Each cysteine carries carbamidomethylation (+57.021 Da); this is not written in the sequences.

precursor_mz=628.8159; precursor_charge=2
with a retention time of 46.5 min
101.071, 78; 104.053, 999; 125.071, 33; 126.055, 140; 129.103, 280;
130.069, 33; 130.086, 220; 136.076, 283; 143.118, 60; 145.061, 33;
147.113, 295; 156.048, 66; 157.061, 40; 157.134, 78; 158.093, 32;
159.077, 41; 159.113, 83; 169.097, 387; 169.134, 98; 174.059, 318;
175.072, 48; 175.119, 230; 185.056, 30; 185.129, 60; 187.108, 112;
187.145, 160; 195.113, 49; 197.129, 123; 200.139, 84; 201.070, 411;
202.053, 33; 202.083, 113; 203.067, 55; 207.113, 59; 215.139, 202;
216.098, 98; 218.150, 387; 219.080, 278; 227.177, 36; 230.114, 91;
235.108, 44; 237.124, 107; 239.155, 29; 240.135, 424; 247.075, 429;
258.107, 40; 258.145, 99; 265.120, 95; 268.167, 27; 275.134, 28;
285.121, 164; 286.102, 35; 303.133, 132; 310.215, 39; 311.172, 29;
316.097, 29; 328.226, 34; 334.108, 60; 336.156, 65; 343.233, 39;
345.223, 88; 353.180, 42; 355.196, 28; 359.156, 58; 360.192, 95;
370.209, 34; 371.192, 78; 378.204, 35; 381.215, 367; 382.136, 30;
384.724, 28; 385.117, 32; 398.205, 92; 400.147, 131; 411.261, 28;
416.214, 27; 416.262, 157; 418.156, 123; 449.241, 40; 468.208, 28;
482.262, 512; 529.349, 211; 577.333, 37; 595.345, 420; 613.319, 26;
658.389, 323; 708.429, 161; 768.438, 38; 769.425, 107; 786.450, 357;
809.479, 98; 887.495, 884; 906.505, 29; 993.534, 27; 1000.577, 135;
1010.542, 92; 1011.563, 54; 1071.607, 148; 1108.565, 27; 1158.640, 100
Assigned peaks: 104.053 -> M immonium, 129.103 -> y_1-H2O, 130.086 -> y_1-NH3, 136.076 -> Y immonium, 147.113 -> y_1, 200.139 -> y_2-H2O, 218.150 -> y_2, 219.080 -> a_2, 247.075 -> b_2, 285.121 -> internal SNT-H2O, 303.133 -> internal SNT, 310.215 -> internal TIL-H2O, 316.097 -> b_3-H2O, 328.226 -> internal TIL, 334.108 -> b_3, 336.156 -> internal TYA, 360.192 -> internal LTY-H2O, 378.204 -> internal LTY, 381.215 -> y_3, 416.214 -> internal SNTI, 418.156 -> internal DSNT, 449.241 -> internal LTYA, 482.262 -> y_4, 577.333 -> y_5-H2O, 595.345 -> y_5, 708.429 -> y_6, 809.479 -> y_7, 993.534 -> y_9-NH3
Best candidate: MDSNTILTYAK [confident]
Chemical formula: C54H89N13O19S | Calculated mass: 1255.6118 Da | Precursor mass error: +4.3 ppm | Cleavages seen: 9 of 10 | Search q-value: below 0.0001 | Protein match: Phosphoglucomutase (HMPREF9195_01812, A0AA87NTH3) | Residues: 1-11
Likely also present: VSALTQEIAAVR/2 at m/z 629.36, with 175.119 -> y_1, 187.108 -> b_2, 258.145 -> b_3, 345.223 -> y_3, 416.262 -> y_4, 529.349 -> y_5, 658.389 -> y_6, 786.450 -> y_7, 887.495 -> y_8, 1000.577 -> y_9

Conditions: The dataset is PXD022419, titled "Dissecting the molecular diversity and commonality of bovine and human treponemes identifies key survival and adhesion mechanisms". Experimental condition: material: cell pellet. Proteins were cut into peptides with trypsin. For these measurements the instrument was Q Exactive.